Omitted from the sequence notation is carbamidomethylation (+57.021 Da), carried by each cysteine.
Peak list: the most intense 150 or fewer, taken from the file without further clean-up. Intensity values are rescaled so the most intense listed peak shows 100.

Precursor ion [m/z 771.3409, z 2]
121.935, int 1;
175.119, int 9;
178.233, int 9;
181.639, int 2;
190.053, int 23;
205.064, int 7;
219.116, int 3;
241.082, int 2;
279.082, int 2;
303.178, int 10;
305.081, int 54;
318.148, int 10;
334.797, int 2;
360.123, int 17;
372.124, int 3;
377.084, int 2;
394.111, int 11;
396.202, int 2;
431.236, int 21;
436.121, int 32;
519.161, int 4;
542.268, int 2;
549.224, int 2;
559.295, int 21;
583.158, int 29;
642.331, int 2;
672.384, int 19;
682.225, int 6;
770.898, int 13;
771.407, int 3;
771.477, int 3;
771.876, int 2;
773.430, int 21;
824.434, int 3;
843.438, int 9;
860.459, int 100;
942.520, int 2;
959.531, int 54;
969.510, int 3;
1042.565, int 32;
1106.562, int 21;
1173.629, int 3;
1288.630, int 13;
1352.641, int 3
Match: [+42.0106]-M[+15.9949]DMM[+15.9949]VSTLQQQR [99%]
Formula: C60H104N18O23S3
Error: -0.7 ppm
Observed mass: 1540.667 Da
Order taken from the database: none
Annotation:
175.119,y1
190.053,b1
241.082,b2-CH4SO
279.082,int(MM[+15.9949])
303.178,y2
305.081,b2
372.124,b3-CH4SO
394.111,int(DMM[+15.9949])
431.236,y3
436.121,b3
519.161,b4-CH4SO
542.268,y4-NH3
559.295,y4
583.158,b4
672.384,y5
682.225,b5
773.430,y6
843.438,y7-NH3
860.459,y7
959.531,y8
1042.565,y9-CH4SO
1106.562,y9
1288.630,y11-CH4SO
1352.641,y11

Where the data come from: The study covers Spodoptera frugiperda and Trichoplusia ni. The sample: strain: High Five; material: cells; extract: tryptic peptides, high pH reversed-phase prefractionated; method: MaxQuant Andromeda peak list, HCD FTMS. Enzymatic digestion was performed using trypsin. Where isotope peaks gave a fragment's charge, it was converted to its singly charged m/z.